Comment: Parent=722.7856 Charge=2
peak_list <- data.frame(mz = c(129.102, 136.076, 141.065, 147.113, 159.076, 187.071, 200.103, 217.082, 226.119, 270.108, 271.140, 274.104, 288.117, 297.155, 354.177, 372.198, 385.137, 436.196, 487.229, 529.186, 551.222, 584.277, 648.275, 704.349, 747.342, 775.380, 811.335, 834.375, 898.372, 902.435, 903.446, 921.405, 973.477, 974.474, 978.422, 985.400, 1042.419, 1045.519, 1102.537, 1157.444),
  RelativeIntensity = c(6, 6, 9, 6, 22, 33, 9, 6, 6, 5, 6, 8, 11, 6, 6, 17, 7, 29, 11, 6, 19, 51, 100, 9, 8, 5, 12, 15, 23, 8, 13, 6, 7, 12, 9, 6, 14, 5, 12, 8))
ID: GETDGSSYPN(deam)GGM(ox)R [99%]
Precursor error: -0.4 ppm
Peak identities:
ion	m/z
y6	648.275
y6-CH4SO	584.277
b2	187.071
y4	436.196
y8	898.372
a2	159.076
y5	551.222
y4-CH4SO	372.198
y8-CH4SO	834.375
y10	1042.419
y7	811.335
b3	288.117
y10-CH4SO	978.422
internal-TDG	274.104
y7-CH4SO	747.342
y11	1157.444
b4-H2O	385.137
internal-TD	217.082
y9-CH4SO	921.405
y9	985.400
Imm-Y	136.076
b6-H2O	529.186
b3-H2O	270.108

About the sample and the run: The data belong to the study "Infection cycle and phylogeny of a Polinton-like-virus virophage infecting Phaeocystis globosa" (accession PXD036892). Recorded for this sample: method: Q Exactive HF. Protease used: trypsin. MS/MS fragmentation: HCD.